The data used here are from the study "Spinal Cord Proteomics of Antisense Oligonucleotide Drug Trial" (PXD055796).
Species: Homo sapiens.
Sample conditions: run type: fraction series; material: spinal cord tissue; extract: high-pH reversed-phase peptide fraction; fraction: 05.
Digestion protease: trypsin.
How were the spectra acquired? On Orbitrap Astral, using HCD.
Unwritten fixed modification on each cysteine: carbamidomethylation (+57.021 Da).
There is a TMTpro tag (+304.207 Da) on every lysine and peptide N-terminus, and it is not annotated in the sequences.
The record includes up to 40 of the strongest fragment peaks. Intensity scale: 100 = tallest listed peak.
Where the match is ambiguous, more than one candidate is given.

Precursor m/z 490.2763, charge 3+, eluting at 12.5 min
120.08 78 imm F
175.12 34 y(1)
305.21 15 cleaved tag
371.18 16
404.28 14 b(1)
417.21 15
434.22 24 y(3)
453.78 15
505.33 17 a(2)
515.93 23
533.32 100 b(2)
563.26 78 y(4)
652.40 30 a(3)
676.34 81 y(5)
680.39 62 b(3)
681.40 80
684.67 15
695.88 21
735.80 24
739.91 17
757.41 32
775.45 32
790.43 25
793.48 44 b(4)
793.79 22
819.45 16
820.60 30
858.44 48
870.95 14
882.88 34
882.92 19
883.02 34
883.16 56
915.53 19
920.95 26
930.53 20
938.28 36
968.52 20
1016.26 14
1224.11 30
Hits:
1) VEFILEQMR	0.99
Mods: only the fixed ones | Formula: C60[13C]7H110N14[15N]2O18S | Calculated mass: 1467.8080 Da | Protein: 26S proteasome non-ATPase regulatory subunit 12 (PSMD12, O00232) | Order not shown by the fragments: Q7-M8